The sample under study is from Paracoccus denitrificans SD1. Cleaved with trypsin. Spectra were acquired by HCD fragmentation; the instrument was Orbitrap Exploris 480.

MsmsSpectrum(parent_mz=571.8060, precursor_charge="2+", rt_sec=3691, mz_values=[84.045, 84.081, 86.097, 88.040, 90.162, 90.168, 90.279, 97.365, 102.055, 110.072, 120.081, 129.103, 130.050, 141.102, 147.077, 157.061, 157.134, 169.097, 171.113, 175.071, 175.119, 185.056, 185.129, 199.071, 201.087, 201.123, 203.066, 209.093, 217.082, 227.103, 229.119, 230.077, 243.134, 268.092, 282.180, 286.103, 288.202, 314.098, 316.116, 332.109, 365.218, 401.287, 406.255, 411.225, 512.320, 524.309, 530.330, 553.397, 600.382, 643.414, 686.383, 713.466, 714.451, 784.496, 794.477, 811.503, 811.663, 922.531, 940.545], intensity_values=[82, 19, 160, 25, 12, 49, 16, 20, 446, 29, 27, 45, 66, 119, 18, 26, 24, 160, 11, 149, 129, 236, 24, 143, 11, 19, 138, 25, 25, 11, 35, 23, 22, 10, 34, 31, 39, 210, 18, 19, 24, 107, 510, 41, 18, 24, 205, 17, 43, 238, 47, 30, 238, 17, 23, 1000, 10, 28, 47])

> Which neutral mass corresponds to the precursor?
Computed: 1141.597 Da. Method: (m/z − 1.00728) × 2.

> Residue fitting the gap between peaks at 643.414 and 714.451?
The interval measures 71.037 and matches alanine (A), residue mass 71.037.

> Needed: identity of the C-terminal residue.
Residue: arginine (R).

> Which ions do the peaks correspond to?
y1 +R = 175.119; y2 +I = 288.202; y3 +L = 401.287; y4 +E = 530.330; y5 +L = 643.414; y6 +A = 714.451; y7 +P = 811.503; y7(2+) = 406.255; y8 +E = 940.545; b2 +DS = 203.066; b3 +E = 332.109; y4-18 = 512.320; y7-17 = 794.477; y8-18 = 922.531; b2-18 = 185.056; b3-18 = 314.098; a1 = 88.040; a2 = 175.071; PA-28 internal = 141.102; AL-28 internal = 157.134; PA internal = 169.097; AL internal = 185.129; SE-18 internal = 199.071; EP-18 internal = 209.093; SE internal = 217.082; EP internal = 227.103; LE internal = 243.134; PAL internal = 282.180; EPAL internal = 411.225; PALEL internal = 524.309; immonium E-18 = 84.045; immonium L/I = 86.097; immonium E = 102.055

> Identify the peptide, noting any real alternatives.
- DSEPALELIR - near certain, 99%

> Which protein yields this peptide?
Threonine--tRNA ligase (thrS, A1B0M2), residues 66 to 75.